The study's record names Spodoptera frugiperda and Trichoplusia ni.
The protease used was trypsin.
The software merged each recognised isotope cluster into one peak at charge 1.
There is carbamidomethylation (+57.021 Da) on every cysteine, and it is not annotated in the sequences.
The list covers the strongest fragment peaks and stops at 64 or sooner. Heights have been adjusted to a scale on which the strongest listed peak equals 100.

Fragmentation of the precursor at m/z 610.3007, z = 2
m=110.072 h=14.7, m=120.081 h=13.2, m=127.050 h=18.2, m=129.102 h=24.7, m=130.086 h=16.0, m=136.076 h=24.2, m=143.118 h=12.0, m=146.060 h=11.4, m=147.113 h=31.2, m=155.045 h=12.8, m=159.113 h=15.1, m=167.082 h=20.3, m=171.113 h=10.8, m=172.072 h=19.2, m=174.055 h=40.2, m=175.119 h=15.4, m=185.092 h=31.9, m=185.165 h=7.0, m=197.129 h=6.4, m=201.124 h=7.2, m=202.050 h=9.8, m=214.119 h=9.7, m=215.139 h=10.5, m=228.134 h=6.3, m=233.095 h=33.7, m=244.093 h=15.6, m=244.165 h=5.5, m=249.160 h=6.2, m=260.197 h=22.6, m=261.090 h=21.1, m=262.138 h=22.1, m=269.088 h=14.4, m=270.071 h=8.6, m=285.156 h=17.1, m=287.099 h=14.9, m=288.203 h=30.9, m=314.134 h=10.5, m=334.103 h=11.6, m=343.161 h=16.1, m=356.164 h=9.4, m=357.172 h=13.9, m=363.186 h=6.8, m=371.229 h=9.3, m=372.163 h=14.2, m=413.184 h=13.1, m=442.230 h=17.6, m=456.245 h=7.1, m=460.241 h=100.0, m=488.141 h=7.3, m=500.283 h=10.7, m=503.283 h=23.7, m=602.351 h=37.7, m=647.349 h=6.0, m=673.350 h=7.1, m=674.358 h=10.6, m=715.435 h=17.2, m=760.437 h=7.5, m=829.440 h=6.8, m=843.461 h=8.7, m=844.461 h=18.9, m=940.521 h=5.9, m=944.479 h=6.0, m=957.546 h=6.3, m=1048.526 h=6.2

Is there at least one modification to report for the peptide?
Yes. Reportable: dioxidation on W4.

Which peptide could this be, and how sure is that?
GNDW[Dioxidation]IVNELK
Assignment confidence: 90%

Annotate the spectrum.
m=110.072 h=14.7 ?, m=120.081 h=13.2 ?, m=127.050 h=18.2 ?, m=129.102 h=24.7 y1-H2O, m=130.086 h=16.0 y1-NH3, m=136.076 h=24.2 ?, m=143.118 h=12.0 ?, m=146.060 h=11.4 ?, m=147.113 h=31.2 y1, m=155.045 h=12.8 b2-NH3, m=159.113 h=15.1 ?, m=167.082 h=20.3 ?, m=171.113 h=10.8 ?, m=172.072 h=19.2 b2, m=174.055 h=40.2 ?, m=175.119 h=15.4 ?, m=185.092 h=31.9 ?, m=185.165 h=7.0 ?, m=197.129 h=6.4 ?, m=201.124 h=7.2 ?, m=202.050 h=9.8 ?, m=214.119 h=9.7 ?, m=215.139 h=10.5 ?, m=228.134 h=6.3 ?, m=233.095 h=33.7 ?, m=244.093 h=15.6 ?, m=244.165 h=5.5 ?, m=249.160 h=6.2 ?, m=260.197 h=22.6 y2, m=261.090 h=21.1 ?, m=262.138 h=22.1 ?, m=269.088 h=14.4 b3-H2O, m=270.071 h=8.6 b3-NH3, m=285.156 h=17.1 ?, m=287.099 h=14.9 b3, m=288.203 h=30.9 ?, m=314.134 h=10.5 ?, m=334.103 h=11.6 ?, m=343.161 h=16.1 internal VNE, m=356.164 h=9.4 ?, m=357.172 h=13.9 ?, m=363.186 h=6.8 ?, m=371.229 h=9.3 y3-H2O, m=372.163 h=14.2 ?, m=413.184 h=13.1 ?, m=442.230 h=17.6 ?, m=456.245 h=7.1 internal IVNE, m=460.241 h=100.0 ?, m=488.141 h=7.3 b4-NH3, m=500.283 h=10.7 ?, m=503.283 h=23.7 y4, m=602.351 h=37.7 y5, m=647.349 h=6.0 ?, m=673.350 h=7.1 ?, m=674.358 h=10.6 ?, m=715.435 h=17.2 y6, m=760.437 h=7.5 ?, m=829.440 h=6.8 ?, m=843.461 h=8.7 ?, m=844.461 h=18.9 ?, m=940.521 h=5.9 ?, m=944.479 h=6.0 ?, m=957.546 h=6.3 ?, m=1048.526 h=6.2 y8

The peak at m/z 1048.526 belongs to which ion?
That's y8 at m/z 1048.526, in other words the last 8 residues (DWIVNELK), charge 1+.

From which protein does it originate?
NADH dehydrogenase [ubiquinone] flavoprotein 1, mitochondrial (LOC118281852, A0A9R0DRT6, Spodoptera frugiperda), residues 88 to 97 (not unique: other genes encoding it, 1).

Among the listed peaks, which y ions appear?
y1, y2, y4, y5, y6 and y8.